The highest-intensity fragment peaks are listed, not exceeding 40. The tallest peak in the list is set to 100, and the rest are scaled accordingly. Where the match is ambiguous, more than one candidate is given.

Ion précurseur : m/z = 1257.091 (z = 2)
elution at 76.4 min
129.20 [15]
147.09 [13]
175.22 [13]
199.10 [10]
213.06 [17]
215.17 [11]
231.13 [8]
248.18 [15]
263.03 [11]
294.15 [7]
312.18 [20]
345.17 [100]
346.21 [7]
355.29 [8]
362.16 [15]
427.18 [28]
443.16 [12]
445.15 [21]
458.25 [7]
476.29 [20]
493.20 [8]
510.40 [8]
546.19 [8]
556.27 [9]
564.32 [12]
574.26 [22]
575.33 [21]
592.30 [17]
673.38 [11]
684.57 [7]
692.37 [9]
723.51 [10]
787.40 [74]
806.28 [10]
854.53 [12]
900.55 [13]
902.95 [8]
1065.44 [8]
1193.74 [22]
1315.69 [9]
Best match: ETVDFVDNYDGTEKIPDVMPTK, 99%
PTMs: none
Cleavages seen: 12 of 21
Measured neutral mass: 2512.167 Da
Stretches of unproven order: E1-T2, V3-D4, V6-D7, N8-D10, G11-K14, P16-D17
Fragment assignments: 129.20 = y1-H2O | 147.09 = y1 | 213.06 = b2-H2O | 231.13 = b2 | 248.18 = y2 | 312.18 = b3-H2O | 345.17 = y3 | 427.18 = b4-H2O | 445.15 = b4 | 458.25 = y4-H2O | 476.29 = y4 | 564.32 = a5 | 574.26 = b5-H2O | 575.33 = y5 | 592.30 = b5 | 673.38 = y6-NH3 or b6-H2O | 787.40 = y7 | 806.28 = b7 | 854.53 = y15²⁺ | 900.55 = y8 | 902.95 = y16-H2O²⁺ | 1065.44 = b9-H2O | 1315.69 = y12

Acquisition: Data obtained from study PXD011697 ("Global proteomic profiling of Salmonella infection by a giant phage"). Enzyme used for proteolysis: trypsin. Which instrument? Orbitrap Fusion Lumos. Expect fragment mass errors of up to 0.5 m/z.